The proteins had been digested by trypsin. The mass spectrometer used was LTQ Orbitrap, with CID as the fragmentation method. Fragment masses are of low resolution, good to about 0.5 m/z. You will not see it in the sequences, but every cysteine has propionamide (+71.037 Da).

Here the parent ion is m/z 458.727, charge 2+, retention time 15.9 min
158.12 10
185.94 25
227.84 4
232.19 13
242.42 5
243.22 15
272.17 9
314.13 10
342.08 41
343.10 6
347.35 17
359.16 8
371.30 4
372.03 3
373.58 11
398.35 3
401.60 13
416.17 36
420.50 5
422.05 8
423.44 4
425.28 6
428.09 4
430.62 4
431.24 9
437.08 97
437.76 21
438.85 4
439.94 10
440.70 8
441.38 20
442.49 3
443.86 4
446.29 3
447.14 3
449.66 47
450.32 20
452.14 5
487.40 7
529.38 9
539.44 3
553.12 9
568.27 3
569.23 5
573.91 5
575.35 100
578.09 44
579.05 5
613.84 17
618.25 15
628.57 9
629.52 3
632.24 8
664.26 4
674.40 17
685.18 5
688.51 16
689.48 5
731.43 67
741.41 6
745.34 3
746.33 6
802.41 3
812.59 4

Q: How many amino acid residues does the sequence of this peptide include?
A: 9 residues long.

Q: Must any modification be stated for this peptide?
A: The answer is no.

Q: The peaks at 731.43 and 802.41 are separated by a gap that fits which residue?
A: The spacing of 70.98 matches alanine (A), whose residue mass is 71.04.

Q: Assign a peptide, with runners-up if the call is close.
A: NAGVDIDGR
Certainty: 0.99
Other possibilities: none close

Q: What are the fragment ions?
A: a2 or y1-NH3 (158.12), y2 (232.19), b3 (243.22), y3 (347.35), p-H2O(2+) (449.66), y5 (575.35), y6 (674.40), y7 (731.43), y8 (802.41)

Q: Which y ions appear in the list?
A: y2, y3, y5, y6, y7 and y8.

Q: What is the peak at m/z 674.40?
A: The signal at m/z 674.40 is annotated y6: the last 6 residues (VDIDGR), charge 1+.

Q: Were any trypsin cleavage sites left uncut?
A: Zero missed sites.